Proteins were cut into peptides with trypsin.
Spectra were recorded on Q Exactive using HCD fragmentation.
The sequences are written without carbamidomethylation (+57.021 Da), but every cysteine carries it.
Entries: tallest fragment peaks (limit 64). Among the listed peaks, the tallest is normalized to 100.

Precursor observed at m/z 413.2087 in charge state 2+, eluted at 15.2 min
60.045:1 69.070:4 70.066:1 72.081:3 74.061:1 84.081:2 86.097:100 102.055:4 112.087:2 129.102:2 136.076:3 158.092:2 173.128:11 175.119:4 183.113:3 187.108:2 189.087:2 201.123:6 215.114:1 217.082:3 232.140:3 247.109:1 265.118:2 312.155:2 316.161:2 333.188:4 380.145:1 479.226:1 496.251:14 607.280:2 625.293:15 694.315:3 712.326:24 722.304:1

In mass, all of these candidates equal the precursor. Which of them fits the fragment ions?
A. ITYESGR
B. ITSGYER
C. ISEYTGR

C
How many b and y ions match? 3 for A, 2 for B and 7 for C.

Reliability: 0.99
Annotated peaks: 86.097 -> imm. L/I, 712.326 -> y6, 625.293 -> y5, 496.251 -> y4, 173.128 -> a2, 201.123 -> b2, 333.188 -> y3, 102.055 -> imm. E, 175.119 -> y1, 232.140 -> y2, 183.113 -> b2-18, 217.082 -> internal SE, 136.076 -> imm. Y, 694.315 -> y6-18, 189.087 -> internal SE-28, 158.092 -> y1-17, 316.161 -> y3-17, 607.280 -> y5-18, 112.087 -> imm. R-17, 312.155 -> b3-18, 265.118 -> internal YT, 74.061 -> imm. T, 215.114 -> y2-17, 247.109 -> internal YT-18, 60.045 -> imm. S, 479.226 -> y4-17, 380.145 -> internal SEY